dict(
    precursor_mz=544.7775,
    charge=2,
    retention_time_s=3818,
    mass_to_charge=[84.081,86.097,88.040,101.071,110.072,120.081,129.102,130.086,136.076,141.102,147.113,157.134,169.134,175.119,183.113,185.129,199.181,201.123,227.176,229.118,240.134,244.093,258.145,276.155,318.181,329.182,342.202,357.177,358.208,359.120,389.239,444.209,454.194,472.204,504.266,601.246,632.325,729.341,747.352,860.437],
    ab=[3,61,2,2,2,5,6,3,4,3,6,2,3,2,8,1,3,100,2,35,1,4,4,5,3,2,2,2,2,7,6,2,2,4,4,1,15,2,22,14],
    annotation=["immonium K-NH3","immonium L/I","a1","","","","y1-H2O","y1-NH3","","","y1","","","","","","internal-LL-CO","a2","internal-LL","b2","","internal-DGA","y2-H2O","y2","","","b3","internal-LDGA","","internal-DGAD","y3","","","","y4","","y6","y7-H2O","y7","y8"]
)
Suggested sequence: DLLDGADLEK - 0.99
Mods: none | Molecular formula: C46H77N11O19 | Monoisotopic mass: 1087.5397 Da | Precursor error: +0.7 ppm | Share of listed intensity explained: 87% | Cleavages seen: 7 of 9 | Precursor neutral mass: 1087.540 Da | Order not shown by the fragments: D1-L2, G5-A6

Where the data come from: Digestion was done with trypsin. Measurements were performed with Q Exactive as the instrument.